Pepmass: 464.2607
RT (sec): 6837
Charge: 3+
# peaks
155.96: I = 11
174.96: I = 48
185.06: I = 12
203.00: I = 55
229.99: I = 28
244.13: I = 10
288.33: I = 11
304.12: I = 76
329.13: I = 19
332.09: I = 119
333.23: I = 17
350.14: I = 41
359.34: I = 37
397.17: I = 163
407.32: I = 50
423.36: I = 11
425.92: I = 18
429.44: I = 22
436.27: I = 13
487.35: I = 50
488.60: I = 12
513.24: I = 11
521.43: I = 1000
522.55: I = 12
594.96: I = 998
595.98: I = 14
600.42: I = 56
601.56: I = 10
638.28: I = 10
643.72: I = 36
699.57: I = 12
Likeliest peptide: DSFLDNVIKAIR
Est. probability: 0.99
Mods: none; Calculated monoisotopic mass: 1389.7616 Da; Share of listed intensity explained: 87%
Labelled peaks:
359.34	y3
487.35	y4
600.42	y5
407.32	y7²⁺
521.43	y9²⁺
594.96	y10²⁺
397.17	y10³⁺
203.00	b2
350.14	b3
332.09	b3-H2O
601.56	y5 M+1

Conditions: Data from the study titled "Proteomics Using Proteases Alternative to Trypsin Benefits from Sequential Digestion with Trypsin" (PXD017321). Species sampled: Schizosaccharomyces pombe OY26. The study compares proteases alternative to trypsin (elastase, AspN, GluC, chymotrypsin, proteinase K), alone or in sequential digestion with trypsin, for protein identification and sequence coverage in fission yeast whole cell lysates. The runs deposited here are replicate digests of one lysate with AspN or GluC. Experimental condition: strain: oy26; material: whole cell lysate; extract: in-gel digest with AspN. The sample was digested using Asp-N. Fragment spectra were generated by CID and measured on LTQ Orbitrap Elite. Fragment m/z values are accurate only to about 0.5.